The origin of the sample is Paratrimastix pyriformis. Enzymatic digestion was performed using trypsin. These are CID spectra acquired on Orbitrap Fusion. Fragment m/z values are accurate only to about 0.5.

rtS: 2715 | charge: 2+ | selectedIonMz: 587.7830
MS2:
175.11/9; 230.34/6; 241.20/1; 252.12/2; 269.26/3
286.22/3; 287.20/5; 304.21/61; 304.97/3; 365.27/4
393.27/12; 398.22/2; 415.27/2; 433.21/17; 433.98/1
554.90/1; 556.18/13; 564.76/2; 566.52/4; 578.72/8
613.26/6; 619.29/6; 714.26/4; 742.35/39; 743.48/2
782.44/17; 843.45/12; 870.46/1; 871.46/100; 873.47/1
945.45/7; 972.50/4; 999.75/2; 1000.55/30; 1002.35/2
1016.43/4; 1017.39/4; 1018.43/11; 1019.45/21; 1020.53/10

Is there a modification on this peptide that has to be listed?
Yes - a TMT 6/10/11-plex tag on the N-terminus.

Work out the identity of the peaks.
175.11	y1 +R
304.21	y2 +E
433.21	y3 +E
619.29	y5 +GE
782.44	y6 +Y
393.27	b1 +(+229.16)-Y
556.18	b2 +Y
613.26	b3 +G
742.35	b4 +E
871.46	b5 +E
1000.55	b6 +E
286.22	y2-H2O
287.20	y2-NH3
415.27	y3-H2O
365.27	a1
843.45	a5
972.50	a6
578.72	p-H2O++
743.48	b4 iso1

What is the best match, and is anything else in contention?
- (+229.16)-YYGEEER (very high)

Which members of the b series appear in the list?
b1, b2, b3, b4, b5 and b6.

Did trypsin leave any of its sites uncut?
No.

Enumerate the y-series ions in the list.
y1, y2, y3, y5 and y6.